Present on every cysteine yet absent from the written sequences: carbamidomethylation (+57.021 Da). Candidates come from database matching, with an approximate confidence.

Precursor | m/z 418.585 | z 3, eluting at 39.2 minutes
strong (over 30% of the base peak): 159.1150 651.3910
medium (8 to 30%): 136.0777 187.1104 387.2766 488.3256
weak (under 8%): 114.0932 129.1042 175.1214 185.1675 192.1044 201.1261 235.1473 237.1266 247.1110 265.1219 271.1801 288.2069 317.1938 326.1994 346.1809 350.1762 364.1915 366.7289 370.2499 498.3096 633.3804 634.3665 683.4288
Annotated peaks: y1 = 175.1214, a2 = 201.1261, y7 = 683.4288
Assignment: LDDVKPIGLGAR
Conf.: tentative
Competing matches: none close

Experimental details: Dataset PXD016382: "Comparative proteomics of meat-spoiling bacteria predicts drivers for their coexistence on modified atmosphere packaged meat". Recorded for this sample: material: bacterial cells; medium: meat simulation medium; time: exponential growth phase. Enzyme used for proteolysis: trypsin. How were the spectra acquired? On Q Exactive HF-X, using HCD.